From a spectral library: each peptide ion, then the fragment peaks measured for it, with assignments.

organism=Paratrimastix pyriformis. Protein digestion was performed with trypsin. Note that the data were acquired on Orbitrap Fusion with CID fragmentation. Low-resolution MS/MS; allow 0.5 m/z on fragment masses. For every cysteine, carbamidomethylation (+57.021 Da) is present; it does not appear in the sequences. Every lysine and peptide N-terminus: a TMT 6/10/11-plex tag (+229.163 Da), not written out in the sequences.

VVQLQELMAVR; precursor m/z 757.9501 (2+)
(230.17,24.3)
(301.35,17.8) a1
(328.19,5.9) y3-NH3
(329.21,42.7) b1
(400.32,8.3) a2
(428.29,28.3) b2
(463.77,36.5)
(476.18,7.6) y4
(520.22,19.2)
(528.21,6.3) a3
(556.28,45.6) b3
(585.86,8.8)
(589.24,44.8) y5
(669.40,29.8) b4
(718.34,12.7) y6
(726.01,7.0)
(736.50,6.5)
(746.97,6.0)
(749.16,44.7) parent-H2O++
(797.44,18.6) b5
(846.41,33.4) y7
(847.59,5.8) y7 M+1
(926.57,59.1) b6
(959.59,37.5) y8
(1039.75,37.8) b7
(1069.43,5.9) y9-H2O
(1070.50,8.0) y9-NH3
(1087.68,56.4) y9
(1170.75,21.7) b8
(1186.74,100.0) y10
(1187.55,8.9) y10 M+1
(1188.42,6.9)
(1241.90,24.4) b9
(1285.78,20.8)
(1340.90,21.3) b10
(1356.88,8.1)
(1357.83,23.4)
(1358.80,13.5)
(1359.86,68.3)
(1360.85,12.6)
Certainty: 99%

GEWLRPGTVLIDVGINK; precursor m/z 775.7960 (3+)
(376.30,14.1) y1
(416.29,9.4) b2
(436.34,8.0) b5++
(490.27,25.8) y2
(491.25,8.0) y2 M+1
(599.66,8.7)
(602.25,8.3) b3
(603.33,11.6) y3
(613.49,15.7) b9++
(656.22,8.2)
(660.46,46.5) y4
(661.51,17.3) y4 M+1
(670.09,31.5) b10++
(715.28,7.5) b4
(724.32,8.2)
(726.19,11.1)
(726.90,22.2) b11++
(755.46,6.9)
(759.48,83.7) y5
(760.50,22.7) y5 M+1
(761.46,19.8)
(770.11,8.8) parent-H2O+++
(784.35,100.0) b12++
(833.26,13.3)
(834.00,25.8)
(854.32,14.0)
(855.62,7.3)
(862.43,47.9) y14++ or b14++
(874.49,20.9) y6
(875.68,9.0) y6 M+1
(918.84,20.7) b15++
(956.01,19.8) y15++
(975.79,15.0) b16++
(976.62,13.2)
(1049.21,16.9)
(1076.21,9.9)
(1077.43,11.9)
(1084.89,46.3)
(1085.89,63.5)
(1086.82,24.9)
Certainty: 99%

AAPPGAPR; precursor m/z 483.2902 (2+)
(175.16,3.4) y1
(230.26,11.8)
(255.22,17.5) y2-NH3
(272.20,4.0) y2
(273.25,6.1) a1
(301.26,21.0) b1
(323.26,2.2)
(344.30,7.6) a2
(372.32,34.1) b2
(373.22,3.0) b2 M+1
(385.35,2.2)
(400.36,2.2) y4
(437.90,4.8)
(446.78,2.8)
(448.49,2.4)
(451.27,100.0) b3-H2O
(452.24,4.5) b3-H2O M+1
(453.12,4.0)
(462.27,12.5)
(465.16,3.0)
(467.02,4.1)
(467.86,2.2)
(469.38,4.4) b3
(474.09,12.9) parent-H2O++
(477.32,6.3)
(497.26,4.5) y5
(594.29,35.4) y6
(595.35,3.5)
(623.45,7.2) b5
(665.28,17.8) y7
(666.33,7.7) y7 M+1
(694.31,38.6) b6
(695.54,3.6)
(736.36,8.7)
(791.34,2.9) b7
(807.45,8.0)
(808.46,13.8)
(809.46,3.2)
(810.42,17.1)
(811.42,17.4)
Certainty: 99%

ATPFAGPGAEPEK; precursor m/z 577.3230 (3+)
(230.28,3.1)
(301.68,27.0) y3++
(302.48,3.9)
(355.19,7.8)
(376.31,4.7) y1
(402.22,3.3) b2
(412.24,5.5)
(444.43,2.9)
(464.93,10.2) b8++
(478.90,8.3) y7++
(482.91,3.1)
(486.66,3.8)
(499.58,5.5)
(500.28,31.3) b9++
(501.01,7.0)
(505.36,3.5) y2
(507.38,5.0) y8++
(518.96,3.5)
(530.49,3.5)
(537.25,4.8)
(543.35,3.5)
(545.33,4.7)
(550.82,3.1)
(555.66,4.3)
(556.53,3.6)
(561.13,3.4)
(564.95,100.0) b10++
(568.23,7.2)
(571.39,12.8) parent-H2O+++
(601.29,5.9)
(602.38,76.7) y3
(603.33,10.9) y3 M+1
(646.32,6.4) b4
(658.30,7.2)
(717.33,9.1) b5
(731.30,6.2) y4
(774.46,14.3) b6
(996.70,2.8)
(999.52,4.1) b9
(1128.88,15.6) b10
Certainty: 99%